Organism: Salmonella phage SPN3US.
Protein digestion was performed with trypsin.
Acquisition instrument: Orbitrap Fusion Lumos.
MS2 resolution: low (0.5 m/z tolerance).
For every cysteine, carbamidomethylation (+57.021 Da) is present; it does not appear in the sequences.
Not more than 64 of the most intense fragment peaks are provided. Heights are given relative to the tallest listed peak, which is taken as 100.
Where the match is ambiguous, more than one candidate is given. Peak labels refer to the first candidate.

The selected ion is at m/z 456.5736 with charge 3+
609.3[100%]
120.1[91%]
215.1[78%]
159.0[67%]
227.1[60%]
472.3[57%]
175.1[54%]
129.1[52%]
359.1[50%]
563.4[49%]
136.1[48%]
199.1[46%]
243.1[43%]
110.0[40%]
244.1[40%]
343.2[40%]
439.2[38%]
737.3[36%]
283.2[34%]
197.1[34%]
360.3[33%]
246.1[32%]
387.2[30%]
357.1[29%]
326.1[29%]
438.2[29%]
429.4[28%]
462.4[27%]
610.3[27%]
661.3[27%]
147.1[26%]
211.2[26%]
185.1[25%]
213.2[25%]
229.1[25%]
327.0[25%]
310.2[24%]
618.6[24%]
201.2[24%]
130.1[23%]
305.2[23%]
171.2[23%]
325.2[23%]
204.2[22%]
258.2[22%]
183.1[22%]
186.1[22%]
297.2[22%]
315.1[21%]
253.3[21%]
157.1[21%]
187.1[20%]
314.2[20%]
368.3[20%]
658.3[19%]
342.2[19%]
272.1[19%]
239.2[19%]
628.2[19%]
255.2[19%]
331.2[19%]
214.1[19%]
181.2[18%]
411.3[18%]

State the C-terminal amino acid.
That is arginine (R).

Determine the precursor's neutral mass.
Neutral mass = 3 × (m/z − 1.00728) = 1366.699 Da.

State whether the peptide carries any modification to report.
No modifications to list.

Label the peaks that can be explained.
175.1 y1 +R, 246.1 y2 +A, 359.1 y3 +L, 472.3 y4 +L, 609.3 y5 +H, 305.2 y5^2, 737.3 y6 +Q, 462.4 y7^2 +W, 563.4 y9^2 +SD, 243.1 b2 +LE, 229.1 y2-NH3, 215.1 a2, 110.0 immonium H, 159.0 immonium W, 610.3 y5 isotope

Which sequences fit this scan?
LESDWQHLLAR (secure, 99%)